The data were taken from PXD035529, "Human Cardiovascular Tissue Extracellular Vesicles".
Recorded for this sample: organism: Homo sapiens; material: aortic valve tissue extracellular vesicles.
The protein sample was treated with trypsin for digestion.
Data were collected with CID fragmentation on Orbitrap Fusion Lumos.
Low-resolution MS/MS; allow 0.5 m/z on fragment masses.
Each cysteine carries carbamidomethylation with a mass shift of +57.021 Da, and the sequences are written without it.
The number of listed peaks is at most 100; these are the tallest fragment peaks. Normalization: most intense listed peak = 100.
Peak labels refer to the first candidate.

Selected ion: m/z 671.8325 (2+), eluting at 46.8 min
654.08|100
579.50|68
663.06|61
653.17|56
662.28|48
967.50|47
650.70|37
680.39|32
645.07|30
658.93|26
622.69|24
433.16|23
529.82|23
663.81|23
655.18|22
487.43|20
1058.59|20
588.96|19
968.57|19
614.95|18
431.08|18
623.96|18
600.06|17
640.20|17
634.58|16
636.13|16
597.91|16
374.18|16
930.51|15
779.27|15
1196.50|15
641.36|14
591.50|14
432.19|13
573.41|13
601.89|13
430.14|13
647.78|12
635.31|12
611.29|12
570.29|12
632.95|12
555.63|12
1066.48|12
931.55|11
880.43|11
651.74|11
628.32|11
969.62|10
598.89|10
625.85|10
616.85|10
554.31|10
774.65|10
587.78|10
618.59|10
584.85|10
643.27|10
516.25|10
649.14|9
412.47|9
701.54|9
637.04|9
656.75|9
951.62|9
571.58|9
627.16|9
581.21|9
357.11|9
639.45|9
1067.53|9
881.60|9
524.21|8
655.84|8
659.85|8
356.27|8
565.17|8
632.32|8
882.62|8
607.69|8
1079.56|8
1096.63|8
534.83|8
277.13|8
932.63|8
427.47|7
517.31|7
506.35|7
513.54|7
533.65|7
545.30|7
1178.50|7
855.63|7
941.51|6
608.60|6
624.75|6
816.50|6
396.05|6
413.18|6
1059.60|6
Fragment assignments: 680.39 y_5, 779.27 y_6, 880.43 y_7, 967.50 y_8, 277.13 b_2, 1196.50 b_10, 1178.50 b_10-H2O, 1066.48 y_9 or b_9-NH3, 663.06 parent-H2O++, 968.57 y_8 isotope
Possible identities:
* EFVSTVM(diox)EQLK: 0.90
Modified residues: dioxidation on M7
Neutral mass: 1341.650 Da